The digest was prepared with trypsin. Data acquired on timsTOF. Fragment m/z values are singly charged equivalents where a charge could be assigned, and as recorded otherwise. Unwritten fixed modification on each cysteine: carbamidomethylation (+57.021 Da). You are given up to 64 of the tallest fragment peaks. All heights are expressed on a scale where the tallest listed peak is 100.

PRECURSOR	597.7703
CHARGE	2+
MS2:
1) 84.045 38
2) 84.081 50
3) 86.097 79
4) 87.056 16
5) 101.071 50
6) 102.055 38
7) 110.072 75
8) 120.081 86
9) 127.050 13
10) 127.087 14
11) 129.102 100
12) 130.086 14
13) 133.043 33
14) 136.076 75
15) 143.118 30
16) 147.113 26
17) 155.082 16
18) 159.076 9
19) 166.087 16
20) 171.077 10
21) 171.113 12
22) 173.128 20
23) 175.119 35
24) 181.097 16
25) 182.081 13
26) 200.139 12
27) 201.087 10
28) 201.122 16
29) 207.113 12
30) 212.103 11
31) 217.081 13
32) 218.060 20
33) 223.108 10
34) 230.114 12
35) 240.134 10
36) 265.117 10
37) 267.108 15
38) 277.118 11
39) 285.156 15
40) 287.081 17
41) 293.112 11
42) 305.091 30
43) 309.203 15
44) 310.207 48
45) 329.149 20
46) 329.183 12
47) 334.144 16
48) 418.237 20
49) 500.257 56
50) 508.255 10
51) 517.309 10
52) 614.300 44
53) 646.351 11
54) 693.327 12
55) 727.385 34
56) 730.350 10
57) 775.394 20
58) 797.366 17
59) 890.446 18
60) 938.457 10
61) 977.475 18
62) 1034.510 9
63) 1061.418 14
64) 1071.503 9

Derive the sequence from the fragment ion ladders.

For the precursor at m/z 597.7703 in charge state 2+, the neutral mass is 1193.526 Da.

y ions in order from the C-terminus, measured from water plus a proton (19.018):
y1 175.119: +156.101 = R
y? 500.257: +325.138 = a gap of unknown composition
y? 614.300: +114.043 = N
y? 727.385: +113.085 = L/I
y? 890.446: +163.061 = Y
y? 977.475: +87.029 = S
y? 1034.510: +57.035 = G
Remaining mass between the last y ion and MH+: 160.02 = C(+57.02)

The b-ion series, read from the N-terminus, with a start of 1.007 (one proton):
b2 218.060: +217.053 = perhaps C(+57.02) + G (order unknown)
b3 305.091: +87.031 = S

These steps get as far as CGSYLN[325.138 Da]R, leaving the gaps open. L stands for leucine or isoleucine, which have the same mass.

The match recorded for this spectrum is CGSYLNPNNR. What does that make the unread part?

- PNN: calculated 325.139, observed 325.138
The peptide's calculated mass is 1193.525 Da.

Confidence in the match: 0.99
Annotation: {"86.097": "imm(L/I)", "87.056": "imm(N)", "133.043": "a1", "136.076": "imm(Y)", "175.119": "y1", "218.060": "b2", "287.081": "b3-H2O", "305.091": "b3", "500.257": "y4", "614.300": "y5", "727.385": "y6", "890.446": "y7", "977.475": "y8", "1034.510": "y9"}